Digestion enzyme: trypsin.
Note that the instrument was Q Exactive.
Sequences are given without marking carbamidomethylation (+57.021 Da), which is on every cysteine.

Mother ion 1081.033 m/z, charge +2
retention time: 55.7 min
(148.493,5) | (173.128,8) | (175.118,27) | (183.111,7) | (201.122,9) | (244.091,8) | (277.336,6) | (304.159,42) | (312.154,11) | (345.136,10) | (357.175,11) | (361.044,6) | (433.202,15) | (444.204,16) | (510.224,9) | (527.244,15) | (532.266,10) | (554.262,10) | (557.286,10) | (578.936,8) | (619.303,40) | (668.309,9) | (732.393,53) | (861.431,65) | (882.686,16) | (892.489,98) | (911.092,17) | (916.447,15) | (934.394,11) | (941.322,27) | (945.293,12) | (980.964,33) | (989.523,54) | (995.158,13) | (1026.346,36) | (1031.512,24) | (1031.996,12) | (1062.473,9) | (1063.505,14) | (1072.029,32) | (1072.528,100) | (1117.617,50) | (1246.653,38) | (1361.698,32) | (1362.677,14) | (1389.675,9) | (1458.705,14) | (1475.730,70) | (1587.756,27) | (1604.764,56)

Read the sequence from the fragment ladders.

At charge 2+, a precursor m/z of 1081.033 gives a neutral mass of 2160.051 Da.

y series, C-terminal end first, starting from the mass of water plus a proton (19.018):
y1 175.118: +156.100 = R
y2 304.159: +129.041 = E
y3 433.202: +129.043 = E
y4 532.266: +99.064 = V
y5 619.303: +87.037 = S
y6 732.393: +113.090 = L/I
y7 861.431: +129.038 = E
y8 989.523: +128.092 = K
y9 1117.617: +128.094 = K
y10 1246.653: +129.036 = E
y11 1361.698: +115.045 = D
y12 1475.730: +114.032 = N
y13 1604.764: +129.034 = E
Remainder from the last y ion to MH+: 556.29 = a stretch of undetermined residues

b ladder from the N-terminus, baseline proton = 1.007:
b2 201.122: +200.115 = a gap, perhaps L/I + S, or T + V
b4 444.204: +243.082 = a gap, perhaps D + Q, or E + N, or G + W
b5 557.286: +113.082 = L/I

Partial sequence: [200.115 Da][243.082 Da]LENDEKKELSVEER. Mass does not tell L from I, so L stands for either.

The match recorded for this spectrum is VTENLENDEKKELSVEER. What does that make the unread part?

200.115: VT, 200.116 by calculation
243.082: EN, 243.086 by calculation
Its calculated mass is 2160.055 Da, and the precursor gives 2160.051.

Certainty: confident, 99%
What each peak is: prec-NH3²⁺ (1072.528); y12 (1475.730); y7 (861.431); y13 (1604.764); y8 (989.523); y6 (732.393); y9 (1117.617); y2 (304.159); y5 (619.303); y10 (1246.653); y16²⁺ (980.964); y11 (1361.698); prec-H2O²⁺ (1072.029); y13-NH3 (1587.756); y1 (175.118); y17²⁺ (1031.512); b4 (444.204); y3 (433.202); y15²⁺ (916.447); y12-NH3 (1458.705); b3-H2O (312.154); int. ENL (357.175); b5 (557.286); int. TEN (345.136); y4 (532.266); b6-H2O (668.309); b2 (201.122); int. EN (244.091); a2 (173.128); b2-H2O (183.111)